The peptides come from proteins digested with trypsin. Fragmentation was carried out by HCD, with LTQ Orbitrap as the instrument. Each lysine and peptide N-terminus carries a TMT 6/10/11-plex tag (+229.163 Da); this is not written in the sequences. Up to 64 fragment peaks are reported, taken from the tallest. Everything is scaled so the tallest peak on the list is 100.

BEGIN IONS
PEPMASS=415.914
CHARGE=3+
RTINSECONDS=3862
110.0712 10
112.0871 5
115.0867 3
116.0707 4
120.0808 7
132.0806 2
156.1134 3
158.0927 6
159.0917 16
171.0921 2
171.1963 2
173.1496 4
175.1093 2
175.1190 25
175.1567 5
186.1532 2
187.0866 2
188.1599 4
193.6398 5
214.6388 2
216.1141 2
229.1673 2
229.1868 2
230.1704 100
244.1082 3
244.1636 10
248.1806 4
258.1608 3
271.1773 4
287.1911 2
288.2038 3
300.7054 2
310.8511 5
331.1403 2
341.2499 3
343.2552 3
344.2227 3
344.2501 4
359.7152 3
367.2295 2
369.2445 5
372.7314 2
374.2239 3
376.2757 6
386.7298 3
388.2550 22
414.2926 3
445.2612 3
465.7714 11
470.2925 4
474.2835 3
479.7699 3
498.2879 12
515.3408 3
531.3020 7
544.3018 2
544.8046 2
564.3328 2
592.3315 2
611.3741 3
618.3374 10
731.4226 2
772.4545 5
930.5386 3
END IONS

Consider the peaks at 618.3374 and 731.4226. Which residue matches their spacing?
The residue matching the gap of 113.0852 is leucine or isoleucine (L/I), residue mass 113.0841.

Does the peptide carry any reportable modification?
The answer is no.

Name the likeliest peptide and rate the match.
RELSGWLR, probability 99%

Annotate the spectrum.
112.09 = imm. R-NH3; 158.09 = y1-NH3; 159.09 = imm. W; 175.12 = y1; 193.64 = b1 2+; 230.17 = cleaved tag; 258.16 = b2 2+; 271.18 = y2-NH3; 288.20 = y2; 331.14 = internal SGW; 386.73 = b5 2+; 474.28 = y3; 479.77 = b6 2+; 498.29 = b2-NH3; 531.30 = y4; 611.37 = b3-NH3; 618.34 = y5; 731.42 = y6; 772.45 = b5

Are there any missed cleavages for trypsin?
1 left uncut: after R1.

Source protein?
Tight junction protein 2 (TJP2, Q9UDY2), residues 13 to 20.